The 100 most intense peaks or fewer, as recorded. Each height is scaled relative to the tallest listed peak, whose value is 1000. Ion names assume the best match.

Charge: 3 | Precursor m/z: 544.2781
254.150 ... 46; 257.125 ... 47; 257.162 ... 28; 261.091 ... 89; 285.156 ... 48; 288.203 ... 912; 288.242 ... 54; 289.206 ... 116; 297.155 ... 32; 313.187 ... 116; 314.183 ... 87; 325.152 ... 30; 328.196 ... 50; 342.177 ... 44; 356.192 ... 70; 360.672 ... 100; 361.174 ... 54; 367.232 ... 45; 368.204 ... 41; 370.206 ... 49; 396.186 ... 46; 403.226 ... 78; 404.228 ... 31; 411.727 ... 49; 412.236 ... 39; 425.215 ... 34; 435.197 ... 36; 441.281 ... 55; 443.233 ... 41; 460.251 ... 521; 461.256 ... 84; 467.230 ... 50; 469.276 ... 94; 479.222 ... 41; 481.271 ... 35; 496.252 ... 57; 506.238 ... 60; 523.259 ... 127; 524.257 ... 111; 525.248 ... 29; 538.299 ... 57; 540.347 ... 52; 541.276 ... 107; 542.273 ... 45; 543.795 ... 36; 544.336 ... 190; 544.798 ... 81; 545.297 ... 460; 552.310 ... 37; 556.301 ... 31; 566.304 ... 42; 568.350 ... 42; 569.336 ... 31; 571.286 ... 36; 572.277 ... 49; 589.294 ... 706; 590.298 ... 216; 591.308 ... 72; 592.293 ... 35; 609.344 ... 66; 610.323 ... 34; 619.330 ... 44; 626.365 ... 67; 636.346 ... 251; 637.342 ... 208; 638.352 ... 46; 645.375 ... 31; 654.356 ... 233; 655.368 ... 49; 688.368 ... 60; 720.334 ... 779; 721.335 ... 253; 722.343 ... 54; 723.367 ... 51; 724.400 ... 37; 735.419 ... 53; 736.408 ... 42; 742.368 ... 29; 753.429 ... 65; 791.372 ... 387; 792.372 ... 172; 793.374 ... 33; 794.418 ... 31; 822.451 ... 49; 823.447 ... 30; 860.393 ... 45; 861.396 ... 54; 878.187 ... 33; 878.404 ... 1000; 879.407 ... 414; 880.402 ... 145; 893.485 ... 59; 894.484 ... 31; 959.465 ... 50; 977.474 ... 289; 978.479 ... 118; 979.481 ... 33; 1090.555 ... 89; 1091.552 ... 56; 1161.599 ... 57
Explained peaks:
| m/z | ion |
|---|---|
| 288.20 | y2 |
| 403.23 | y3 |
| 460.25 | y4 |
| 589.29 | y5 |
| 720.33 | y6 |
| 360.67 | y6++ |
| 791.37 | y7 |
| 396.19 | y7++ |
| 878.40 | y8 |
| 977.47 | y9 |
| 1090.56 | y10 |
| 1161.60 | y11 |
| 342.18 | b4 |
| 541.28 | b7 |
| 654.36 | b8 |
| 753.43 | b9 |
| 571.29 | y5-H2O |
| 860.39 | y8-H2O |
| 959.47 | y9-H2O |
| 325.15 | b4-NH3 |
| 523.26 | b7-H2O |
| 636.35 | b8-H2O |
| 735.42 | b9-H2O |
| 822.45 | b10-H2O |
| 893.49 | b11-H2O |
| 314.18 | a4 |
| 626.37 | a8 |
| 261.09 | int. ME |
| 285.16 | int. QGV |
| 313.19 | int. GAAL |
| 289.21 | y2 13C |
| 361.17 | y6++ 13C |
| 404.23 | y3 13C |
| 461.26 | y4 13C |
| 590.30 | y5 13C |
| 721.34 | y6 13C |
| 722.34 | y6 13C2 |
| 792.37 | y7 13C |
| 793.37 | y7 13C2 |
| 823.45 | b10-H2O 13C |
| 879.41 | y8 13C |
| 894.48 | b11-H2O 13C |
| 978.48 | y9 13C |
| 979.48 | y9 13C2 |
| 1091.55 | y10 13C |
Hits:
1. GQGVGAALVSAMEGDLR (near certain)
Chemical formula: C67H115N21O24S | Precursor error: -1.2 ppm | Share of listed intensity explained: 71% | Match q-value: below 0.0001 | Species: Myxococcus xanthus | Measured neutral mass: 1629.812 Da | Order not fixed by the main ion series: G1-V4, G5-A6, L16-R17

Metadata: The sample was sourced from Myxococcus xanthus DK 1622. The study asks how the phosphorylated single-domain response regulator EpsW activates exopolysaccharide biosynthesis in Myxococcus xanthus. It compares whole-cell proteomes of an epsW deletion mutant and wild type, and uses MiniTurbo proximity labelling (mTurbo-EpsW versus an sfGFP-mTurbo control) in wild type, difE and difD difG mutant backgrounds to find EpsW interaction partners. The sample: strain: DK1622 background; material: cells. For digestion, trypsin was used. Acquired on Orbitrap Exploris 480 with HCD.